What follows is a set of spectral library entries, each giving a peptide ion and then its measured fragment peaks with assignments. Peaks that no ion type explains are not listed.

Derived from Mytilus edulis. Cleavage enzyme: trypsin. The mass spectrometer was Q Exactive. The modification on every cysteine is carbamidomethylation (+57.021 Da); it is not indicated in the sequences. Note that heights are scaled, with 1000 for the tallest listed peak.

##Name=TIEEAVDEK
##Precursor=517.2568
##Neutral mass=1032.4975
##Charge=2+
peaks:
72.081 | 62 (imm. V); 74.060 | 54 (a1); 84.045 | 64 (imm. E-18); 84.081 | 67 (imm. K-17);
86.097 | 396 (imm. L/I); 102.055 | 39 (imm. E); 129.102 | 83 (y1-18); 130.086 | 17 (y1-17);
147.113 | 72 (y1); 187.144 | 1000 (a2); 215.139 | 136 (b2); 241.082 | 16 (int EE-18);
258.144 | 128 (y2-18); 259.092 | 52 (int EE); 276.155 | 141 (y2); 286.139 | 17 (int AVD);
312.118 | 43 (int EEA-18); 330.130 | 68 (int EEA); 391.182 | 134 (y3); 490.251 | 59 (y4);
561.286 | 100 (y5); 690.328 | 69 (y6); 801.356 | 79 (y7-18); 819.373 | 259 (y7)
$$$$
ID confidence: 99%

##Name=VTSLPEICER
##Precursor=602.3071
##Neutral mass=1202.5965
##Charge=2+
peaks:
84.045 | 139 (imm. E-18); 86.097 | 1000 (imm. L/I); 102.055 | 87 (imm. E); 173.128 | 201 (a2);
175.119 | 284 (y1); 183.112 | 138 (b2-18); 183.148 | 87 (int LP-28); 201.123 | 175 (b2);
211.144 | 119 (int LP); 227.101 | 96 (int PE); 270.144 | 319 (b3-18); 402.185 | 115 (y6^2);
577.274 | 137 (y4); 706.315 | 93 (y5); 803.370 | 863 (y6); 1003.481 | 226 (y8)
$$$$
ID confidence: 99%

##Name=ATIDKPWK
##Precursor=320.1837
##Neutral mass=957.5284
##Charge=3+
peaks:
70.065 | 250 (imm. P); 74.060 | 230 (y1^2); 84.081 | 421 (imm. K-17); 86.097 | 1000 (imm. L/I);
129.102 | 634 (y1-18); 130.086 | 158 (y1-17); 145.097 | 252 (a2); 147.112 | 183 (y1);
173.092 | 99 (b2); 187.144 | 577 (int TI-28); 197.128 | 215 (int TI-18); 215.139 | 67 (int TI);
256.144 | 144 (b5-18^2); 284.139 | 317 (int PW); 333.191 | 180 (y2); 337.186 | 67 (y5^2);
412.234 | 74 (y3-18); 430.244 | 590 (y3); 558.339 | 135 (y4); 673.365 | 310 (y5)
$$$$
ID confidence: 99%